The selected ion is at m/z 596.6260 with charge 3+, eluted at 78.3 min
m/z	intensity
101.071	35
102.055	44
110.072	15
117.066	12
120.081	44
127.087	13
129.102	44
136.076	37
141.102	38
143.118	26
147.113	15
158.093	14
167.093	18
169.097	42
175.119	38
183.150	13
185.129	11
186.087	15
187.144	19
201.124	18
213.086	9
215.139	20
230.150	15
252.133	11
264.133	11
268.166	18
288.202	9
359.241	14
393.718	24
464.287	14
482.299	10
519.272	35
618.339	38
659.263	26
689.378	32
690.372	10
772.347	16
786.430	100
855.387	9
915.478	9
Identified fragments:
m/z 175.119: y(1) +R
m/z 288.202: y(2) +L
m/z 359.241: y(3) +A
m/z 519.272: y(4) +C(cam)
m/z 618.339: y(5) +V
m/z 689.378: y(6) +A
m/z 786.430: y(7) +P
m/z 393.718: y(7)^2
m/z 915.478: y(8) +E
m/z 186.087: b(2) +(cam)-AG
m/z 659.263: b(6)
m/z 772.347: b(7) +I
m/z 855.387: b(8)-H2O
m/z 101.071: a(1)
m/z 158.093: a(2)
m/z 141.102: internal PA-CO
m/z 169.097: internal PA
m/z 185.129: internal AL
m/z 187.144: internal IT-CO
m/z 215.139: internal IT
m/z 268.166: internal PAV
m/z 102.055: imm E
Best match: (cam)-AGDKDDITEPAVC(cam)ALR
Certainty: medium, 70%

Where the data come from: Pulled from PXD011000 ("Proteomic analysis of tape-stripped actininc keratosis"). In terms of species, the sample is from Homo sapiens. Sample details: material: skin stratum corneum (tape strip); clinical group: actinic keratosis lesion. The enzyme used for digestion was trypsin. Acquisition details: instrument Q Exactive, fragmentation HCD.